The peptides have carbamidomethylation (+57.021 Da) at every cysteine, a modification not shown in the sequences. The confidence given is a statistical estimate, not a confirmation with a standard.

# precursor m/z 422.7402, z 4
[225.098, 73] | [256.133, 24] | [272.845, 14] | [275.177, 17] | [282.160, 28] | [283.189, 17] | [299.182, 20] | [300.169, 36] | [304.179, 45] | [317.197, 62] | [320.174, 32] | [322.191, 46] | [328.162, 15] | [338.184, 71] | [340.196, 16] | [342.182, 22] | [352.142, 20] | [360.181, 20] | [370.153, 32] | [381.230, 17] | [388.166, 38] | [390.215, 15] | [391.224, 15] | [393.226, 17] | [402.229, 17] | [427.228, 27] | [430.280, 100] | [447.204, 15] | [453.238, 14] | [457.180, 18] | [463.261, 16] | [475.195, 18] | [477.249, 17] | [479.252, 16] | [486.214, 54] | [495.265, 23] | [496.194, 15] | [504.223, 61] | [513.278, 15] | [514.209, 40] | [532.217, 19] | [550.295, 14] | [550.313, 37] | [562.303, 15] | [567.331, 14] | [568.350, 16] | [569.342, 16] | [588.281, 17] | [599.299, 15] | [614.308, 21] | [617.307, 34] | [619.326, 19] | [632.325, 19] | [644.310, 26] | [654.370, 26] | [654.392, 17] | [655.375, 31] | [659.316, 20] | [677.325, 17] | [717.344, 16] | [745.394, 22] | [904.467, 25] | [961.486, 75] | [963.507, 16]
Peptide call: IAFLGPKGSYSHLAAR (prob. 0.90)
Formula: C78H122N22O20; Monoisotopic mass: 1686.9206 Da; Precursor mass error: +6.6 ppm; Intensity explained: 34%; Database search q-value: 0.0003; Measured neutral mass: 1686.932 Da
Identified fragments: [(299.182, "y3-H2O+"), (300.169, "y3-NH3+"), (317.197, "y3+"), (320.174, "int. SHL-H2O"), (322.191, "int. HLA"), (338.184, "int. SHL"), (393.226, "int. HLAA"), (430.280, "y4+"), (475.195, "int. SYSH"), (550.313, "y5-NH3+"), (567.331, "y5+"), (654.370, "y6+"), (904.467, "y8+"), (961.486, "y9+")]

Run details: Enzyme: trypsin.